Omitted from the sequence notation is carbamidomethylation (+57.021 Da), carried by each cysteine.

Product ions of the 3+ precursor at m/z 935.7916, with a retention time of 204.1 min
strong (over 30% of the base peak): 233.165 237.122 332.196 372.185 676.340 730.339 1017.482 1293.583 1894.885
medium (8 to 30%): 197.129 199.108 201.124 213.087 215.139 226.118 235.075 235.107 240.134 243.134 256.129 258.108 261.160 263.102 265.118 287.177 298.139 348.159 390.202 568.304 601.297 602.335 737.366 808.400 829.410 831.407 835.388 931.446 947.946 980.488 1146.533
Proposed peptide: ALFIGSLDFLSNSFFESTVETESHK
Confidence: 0.90
Alternative assignments: n/a
Calculated monoisotopic mass: 2804.3545 Da | Mass error: -0.5 ppm | Protein match: Dolichyl-diphosphooligosaccharide--protein glycosyltransferase 48 kDa subunit (G4V7R9) | Location: 232-256 | Organism: Schistosoma mansoni
Explained peaks: 1293.583: y11, 1017.482: y9, 332.196: b3, 730.339: y6, 601.297: y5, 1146.533: y10, 829.410: y7

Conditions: Sample: Schistosoma mansoni. Sample details: material: male head; time: adult, 45 days after mouse infection; sex: male. The protease used was trypsin.